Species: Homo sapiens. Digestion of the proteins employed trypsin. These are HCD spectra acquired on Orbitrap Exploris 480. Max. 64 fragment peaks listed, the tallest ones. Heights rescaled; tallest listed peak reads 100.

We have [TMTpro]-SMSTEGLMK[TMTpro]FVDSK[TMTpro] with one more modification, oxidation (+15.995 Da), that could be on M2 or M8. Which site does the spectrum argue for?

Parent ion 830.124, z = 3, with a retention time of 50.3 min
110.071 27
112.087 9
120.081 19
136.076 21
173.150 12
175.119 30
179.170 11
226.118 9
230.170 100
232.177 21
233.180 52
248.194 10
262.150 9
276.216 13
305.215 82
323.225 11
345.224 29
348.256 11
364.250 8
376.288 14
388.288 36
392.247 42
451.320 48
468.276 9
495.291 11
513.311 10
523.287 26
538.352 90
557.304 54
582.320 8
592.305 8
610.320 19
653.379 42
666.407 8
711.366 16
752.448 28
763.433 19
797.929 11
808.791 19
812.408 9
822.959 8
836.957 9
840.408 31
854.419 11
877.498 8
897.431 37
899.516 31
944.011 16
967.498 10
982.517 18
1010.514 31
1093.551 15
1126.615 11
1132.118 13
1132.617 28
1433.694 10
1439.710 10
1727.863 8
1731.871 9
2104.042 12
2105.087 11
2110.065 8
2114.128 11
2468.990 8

b2 at 523.287, b5 at 840.408 and b6 at 897.431 can be explained by M8 but not by M2. It sits on M8: [TMTpro]-SMSTEGLM[Oxidation]K[TMTpro]FVDSK[TMTpro].

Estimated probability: 99%
Identified fragments: 538.352 y2; 305.215 tag ion; 451.320 y1; 392.247 b1; 653.379 y3; 897.431 b6; 1010.514 b7; 899.516 y5; 840.408 b5; 752.448 y4; 523.287 b2; 610.320 b3; 120.081 Imm-F; 808.791 precursor-CH4SO^3+; 982.517 a7; 711.366 b4; 1093.551 b8-CH4SO; 495.291 a2; 967.498 b12-NH3^2+; 592.305 b3-H2O; 666.407 y6^2+; 364.250 a1; 582.320 a3